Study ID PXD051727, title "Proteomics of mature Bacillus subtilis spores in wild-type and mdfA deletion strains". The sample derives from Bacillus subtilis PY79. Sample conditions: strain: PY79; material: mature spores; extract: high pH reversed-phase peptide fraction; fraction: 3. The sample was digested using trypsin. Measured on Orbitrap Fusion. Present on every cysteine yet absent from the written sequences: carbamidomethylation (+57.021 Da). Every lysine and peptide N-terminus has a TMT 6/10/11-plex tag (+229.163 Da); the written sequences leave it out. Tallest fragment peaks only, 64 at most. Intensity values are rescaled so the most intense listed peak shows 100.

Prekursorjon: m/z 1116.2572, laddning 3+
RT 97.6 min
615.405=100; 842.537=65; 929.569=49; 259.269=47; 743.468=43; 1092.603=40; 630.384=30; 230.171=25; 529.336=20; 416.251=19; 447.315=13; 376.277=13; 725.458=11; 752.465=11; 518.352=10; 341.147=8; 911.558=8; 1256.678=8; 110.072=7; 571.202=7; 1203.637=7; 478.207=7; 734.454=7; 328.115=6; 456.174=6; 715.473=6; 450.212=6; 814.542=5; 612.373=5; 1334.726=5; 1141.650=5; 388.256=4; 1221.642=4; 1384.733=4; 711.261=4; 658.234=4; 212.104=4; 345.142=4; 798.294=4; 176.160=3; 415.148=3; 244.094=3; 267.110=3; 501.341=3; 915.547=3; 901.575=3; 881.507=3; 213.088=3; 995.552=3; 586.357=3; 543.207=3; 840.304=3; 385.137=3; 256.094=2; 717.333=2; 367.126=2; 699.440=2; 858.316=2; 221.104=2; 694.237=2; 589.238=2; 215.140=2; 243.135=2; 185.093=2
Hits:
1. WITLVSPDDQDGTELLLEPNEHPAAK (99%)
Error: -0.0 ppm; Matched intensity: 84%; Protein: Uncharacterized protein YurT (yurT, O32161); Position in protein: 39-64
Fragment matches:
376.277,y1
447.315,y2
518.352,y3
615.405,y4
752.465,y5
881.507,y6
995.552,y7
1092.603,y8
1221.642,y9
1334.726,y10
416.251,b1
529.336,b2
630.384,b3
743.468,b4
842.537,b5
929.569,b6
1141.650,b8
1256.678,b9
1384.733,b10
1203.637,y9-H2O
612.373,b3-H2O
725.458,b4-H2O
911.558,b6-H2O
388.256,a1
501.341,a2
715.473,a4
814.542,a5
901.575,a6
185.093,int. SP
212.104,int. PN
213.088,int. PD
215.140,int. IT
243.135,int. EL
244.094,int. DQ
267.110,int. EH
328.115,int. PDD
341.147,int. EPN
415.148,int. SPDD
456.174,int. PDDQ
478.207,int. PNEH
571.202,int. PDDQD
110.072,Imm-H
230.171,intact tag